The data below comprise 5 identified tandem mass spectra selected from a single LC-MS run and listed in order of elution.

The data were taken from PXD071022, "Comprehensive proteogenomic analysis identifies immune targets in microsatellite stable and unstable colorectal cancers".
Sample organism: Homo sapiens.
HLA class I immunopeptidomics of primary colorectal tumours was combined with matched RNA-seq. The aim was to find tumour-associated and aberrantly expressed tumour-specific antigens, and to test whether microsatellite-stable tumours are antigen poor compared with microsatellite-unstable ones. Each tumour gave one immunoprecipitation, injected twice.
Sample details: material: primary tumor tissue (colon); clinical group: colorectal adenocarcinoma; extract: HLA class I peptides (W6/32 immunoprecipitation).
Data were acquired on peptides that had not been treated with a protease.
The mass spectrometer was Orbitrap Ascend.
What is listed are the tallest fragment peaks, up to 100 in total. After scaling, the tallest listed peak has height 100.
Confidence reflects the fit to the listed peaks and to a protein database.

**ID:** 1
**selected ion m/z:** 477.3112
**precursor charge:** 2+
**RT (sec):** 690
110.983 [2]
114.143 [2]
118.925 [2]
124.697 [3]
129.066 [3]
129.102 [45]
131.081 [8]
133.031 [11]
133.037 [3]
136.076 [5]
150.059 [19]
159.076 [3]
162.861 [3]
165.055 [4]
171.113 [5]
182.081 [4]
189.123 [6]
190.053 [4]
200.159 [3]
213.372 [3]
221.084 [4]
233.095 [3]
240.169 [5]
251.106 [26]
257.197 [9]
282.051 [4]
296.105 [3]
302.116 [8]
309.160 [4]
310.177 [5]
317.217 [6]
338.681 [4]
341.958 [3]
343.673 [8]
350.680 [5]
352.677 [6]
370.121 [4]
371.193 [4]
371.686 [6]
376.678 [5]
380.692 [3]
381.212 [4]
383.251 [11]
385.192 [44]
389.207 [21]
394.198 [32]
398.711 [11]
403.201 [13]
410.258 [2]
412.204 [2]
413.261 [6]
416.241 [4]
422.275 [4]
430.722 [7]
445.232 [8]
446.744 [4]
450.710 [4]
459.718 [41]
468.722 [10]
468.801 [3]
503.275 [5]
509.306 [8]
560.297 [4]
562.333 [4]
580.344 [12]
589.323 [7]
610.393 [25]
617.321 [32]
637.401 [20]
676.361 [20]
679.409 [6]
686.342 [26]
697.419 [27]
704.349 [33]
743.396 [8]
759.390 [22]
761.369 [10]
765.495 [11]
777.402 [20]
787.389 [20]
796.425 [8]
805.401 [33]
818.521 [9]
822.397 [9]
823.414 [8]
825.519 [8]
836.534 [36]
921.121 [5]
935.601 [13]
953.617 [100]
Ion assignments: 189.123: y2, 317.217: y3, 610.393: y6, 697.419: y7, 825.519: y8, 413.261: y8(2+), 257.197: b2, 637.401: b6, 765.495: b7, 383.251: b7(2+), 836.534: b8, 171.113: y2-18, 679.409: y7-18, 240.169: b2-17, 818.521: b8-18, 410.258: b8-17(2+), 468.801: parent-17(2+)
Match: KKSPPVKAV - 99%
Cleavages seen: 6 of 8
Further peaks fit a co-eluting peptide: RKMSGGSTM [z=2] - 150.059: y1, 251.106: y2, 416.241: b3, 503.275: b4, 560.297: b5, 704.349: b7, 805.401: b8

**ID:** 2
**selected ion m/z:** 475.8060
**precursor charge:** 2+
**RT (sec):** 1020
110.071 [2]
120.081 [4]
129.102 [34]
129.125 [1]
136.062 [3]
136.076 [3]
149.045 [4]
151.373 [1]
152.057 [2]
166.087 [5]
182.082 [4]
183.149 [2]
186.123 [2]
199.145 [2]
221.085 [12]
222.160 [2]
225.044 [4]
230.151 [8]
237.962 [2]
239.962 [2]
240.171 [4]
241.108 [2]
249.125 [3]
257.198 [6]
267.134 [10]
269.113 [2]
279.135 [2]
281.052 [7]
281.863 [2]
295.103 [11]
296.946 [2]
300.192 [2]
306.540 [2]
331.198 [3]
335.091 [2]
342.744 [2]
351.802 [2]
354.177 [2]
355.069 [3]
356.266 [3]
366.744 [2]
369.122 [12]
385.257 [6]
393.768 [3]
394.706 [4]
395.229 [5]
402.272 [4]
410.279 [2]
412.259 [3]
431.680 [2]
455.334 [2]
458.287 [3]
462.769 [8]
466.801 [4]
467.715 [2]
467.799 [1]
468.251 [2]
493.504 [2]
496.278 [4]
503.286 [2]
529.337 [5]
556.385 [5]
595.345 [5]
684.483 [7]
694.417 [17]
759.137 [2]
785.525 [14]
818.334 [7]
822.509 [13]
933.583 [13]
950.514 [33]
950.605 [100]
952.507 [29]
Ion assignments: 166.087: y1, 267.134: y2, 395.229: y3, 496.278: y4, 595.345: y5, 694.417: y6, 822.509: y7, 257.198: b2, 356.266: b3, 455.334: b4, 556.385: b5, 684.483: b6, 342.744: b6(2+), 785.525: b7, 249.125: y2-18, 240.171: b2-17, 466.801: parent-18(2+), 950.605: parent, 300.192: VVT internal, 331.198: TKT internal, 120.081: imm(F)
Match: KKVVTKTF - 99%
Cleavages seen: 7 of 7

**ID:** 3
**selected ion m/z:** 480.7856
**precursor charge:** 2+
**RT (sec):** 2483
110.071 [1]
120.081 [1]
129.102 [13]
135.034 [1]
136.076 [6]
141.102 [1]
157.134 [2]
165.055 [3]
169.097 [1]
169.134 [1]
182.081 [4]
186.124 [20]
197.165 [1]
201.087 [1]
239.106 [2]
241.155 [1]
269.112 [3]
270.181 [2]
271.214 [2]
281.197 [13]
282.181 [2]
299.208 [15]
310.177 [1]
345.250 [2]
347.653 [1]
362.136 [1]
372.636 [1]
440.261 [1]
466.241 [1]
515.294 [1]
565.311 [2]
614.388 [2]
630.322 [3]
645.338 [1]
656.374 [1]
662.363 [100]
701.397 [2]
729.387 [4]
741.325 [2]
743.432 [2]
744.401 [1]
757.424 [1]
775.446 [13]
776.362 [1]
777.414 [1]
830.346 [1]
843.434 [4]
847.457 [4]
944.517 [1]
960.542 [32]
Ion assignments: 466.241: y4, 565.311: y5, 662.363: y6, 775.446: y7, 186.124: b2, 299.208: b3, 645.338: y6-17, 169.097: b2-17, 281.197: b3-18, 282.181: b3-17, 271.214: a3, 440.261: PVSR internal, 120.081: imm(F)
Match: GKIPVSRGF - 99%
Cleavages seen: 4 of 8

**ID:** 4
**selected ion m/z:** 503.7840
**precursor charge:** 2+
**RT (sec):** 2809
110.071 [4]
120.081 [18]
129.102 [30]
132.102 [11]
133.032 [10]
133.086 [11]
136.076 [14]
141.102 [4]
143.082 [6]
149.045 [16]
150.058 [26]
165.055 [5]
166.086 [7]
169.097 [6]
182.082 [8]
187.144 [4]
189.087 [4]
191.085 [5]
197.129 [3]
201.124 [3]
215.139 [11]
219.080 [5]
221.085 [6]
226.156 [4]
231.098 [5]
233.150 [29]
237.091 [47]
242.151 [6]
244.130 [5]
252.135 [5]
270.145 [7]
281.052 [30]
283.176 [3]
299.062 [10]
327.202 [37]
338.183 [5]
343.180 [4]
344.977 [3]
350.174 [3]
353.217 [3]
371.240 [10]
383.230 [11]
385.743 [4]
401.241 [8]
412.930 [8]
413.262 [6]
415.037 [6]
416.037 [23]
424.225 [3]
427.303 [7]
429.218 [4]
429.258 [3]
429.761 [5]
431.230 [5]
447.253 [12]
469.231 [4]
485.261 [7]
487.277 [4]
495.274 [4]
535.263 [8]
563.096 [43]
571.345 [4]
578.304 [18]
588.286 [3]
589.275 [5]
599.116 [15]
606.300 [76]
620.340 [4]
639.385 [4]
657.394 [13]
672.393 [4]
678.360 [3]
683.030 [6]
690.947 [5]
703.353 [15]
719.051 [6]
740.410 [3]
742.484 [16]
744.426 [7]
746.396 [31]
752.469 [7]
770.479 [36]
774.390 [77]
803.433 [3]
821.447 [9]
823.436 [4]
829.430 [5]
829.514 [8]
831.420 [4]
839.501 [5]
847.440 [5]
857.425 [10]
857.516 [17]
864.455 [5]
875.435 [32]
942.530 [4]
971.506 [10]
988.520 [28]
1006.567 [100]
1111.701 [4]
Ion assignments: 150.058: y1, 237.091: y2, 350.174: y3, 821.447: y7, 427.303: b4, 657.394: b6, 770.479: b7, 385.743: b7(2+), 857.516: b8, 429.258: b8(2+), 219.080: y2-18, 803.433: y7-18, 169.097: b2-17, 639.385: b6-18, 752.469: b7-18, 839.501: b8-18, 742.484: a7, 829.514: a8, 495.274: parent-17(2+), 1006.567: parent
Match: GKKLTELSM - 99%
Cleavages seen: 5 of 8

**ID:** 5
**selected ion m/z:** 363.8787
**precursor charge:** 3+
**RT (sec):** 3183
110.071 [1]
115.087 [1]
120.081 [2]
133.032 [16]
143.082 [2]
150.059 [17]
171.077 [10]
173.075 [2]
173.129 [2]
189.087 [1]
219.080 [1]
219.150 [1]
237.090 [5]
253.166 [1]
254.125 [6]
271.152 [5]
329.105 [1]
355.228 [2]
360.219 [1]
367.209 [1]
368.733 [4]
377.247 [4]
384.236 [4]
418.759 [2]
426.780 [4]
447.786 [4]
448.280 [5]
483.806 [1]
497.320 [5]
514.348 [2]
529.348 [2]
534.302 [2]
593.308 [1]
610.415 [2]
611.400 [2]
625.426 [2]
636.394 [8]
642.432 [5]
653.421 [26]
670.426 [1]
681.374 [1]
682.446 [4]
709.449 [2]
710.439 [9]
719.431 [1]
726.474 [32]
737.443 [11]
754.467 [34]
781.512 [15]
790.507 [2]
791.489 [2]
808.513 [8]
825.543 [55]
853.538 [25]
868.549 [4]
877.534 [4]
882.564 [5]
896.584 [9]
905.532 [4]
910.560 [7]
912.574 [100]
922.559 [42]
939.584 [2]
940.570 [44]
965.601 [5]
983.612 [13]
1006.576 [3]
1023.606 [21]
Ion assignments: 150.059: y1, 237.090: y2, 593.308: y5, 271.152: b2, 384.236: b3, 497.320: b4, 653.421: b5, 754.467: b6, 853.538: b7, 940.570: b8, 219.080: y2-18, 254.125: b2-17, 367.209: b3-17, 636.394: b5-17, 737.443: b6-17, 368.733: b6-18(2+), 418.759: b7-17(2+), 922.559: b8-18, 625.426: a5, 726.474: a6, 825.543: a7, 912.574: a8
Match: NRLLRTVSM - 99%
Cleavages seen: 7 of 8